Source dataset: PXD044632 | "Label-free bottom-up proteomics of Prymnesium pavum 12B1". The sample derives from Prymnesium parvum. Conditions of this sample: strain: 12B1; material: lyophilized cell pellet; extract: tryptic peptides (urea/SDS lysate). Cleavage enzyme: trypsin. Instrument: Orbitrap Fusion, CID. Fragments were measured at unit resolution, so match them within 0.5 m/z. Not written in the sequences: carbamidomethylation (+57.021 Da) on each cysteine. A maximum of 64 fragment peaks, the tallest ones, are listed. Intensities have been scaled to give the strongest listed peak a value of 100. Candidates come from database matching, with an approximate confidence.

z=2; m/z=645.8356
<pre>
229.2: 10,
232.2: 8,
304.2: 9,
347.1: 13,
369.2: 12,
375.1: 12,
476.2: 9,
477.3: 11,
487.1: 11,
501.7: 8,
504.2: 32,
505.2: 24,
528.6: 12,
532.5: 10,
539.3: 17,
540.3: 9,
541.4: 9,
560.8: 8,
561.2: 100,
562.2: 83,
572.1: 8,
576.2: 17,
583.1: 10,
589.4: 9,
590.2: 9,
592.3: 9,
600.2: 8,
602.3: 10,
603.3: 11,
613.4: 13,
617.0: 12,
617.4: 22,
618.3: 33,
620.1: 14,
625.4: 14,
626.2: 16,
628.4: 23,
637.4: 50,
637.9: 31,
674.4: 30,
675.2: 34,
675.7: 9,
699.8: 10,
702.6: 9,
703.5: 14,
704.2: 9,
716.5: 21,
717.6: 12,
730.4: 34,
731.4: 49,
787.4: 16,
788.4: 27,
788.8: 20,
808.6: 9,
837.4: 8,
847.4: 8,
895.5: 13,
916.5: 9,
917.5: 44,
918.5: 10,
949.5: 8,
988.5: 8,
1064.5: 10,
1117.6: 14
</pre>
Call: LGGFELLGEAER (confidence 99%)
Modified residues: none; Formula: C57H91N15O19; Backbone bonds with an ion: 6 of 11; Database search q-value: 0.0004; Taxon: Prymnesium parvum; Neutral mass: 1289.657 Da; Residues whose order the peaks leave open: F4-L6, G8-A10, E11-R12
Identified fragments:
304.2,y2
347.1,a4
375.1,y3 or b4
476.2,a5
504.2,y4 or b5
532.5,y9++
560.8,y10++
561.2,y5
589.4,y11++
617.4,b6
674.4,y6
730.4,b7
787.4,y7 or b8
916.5,y8 or b9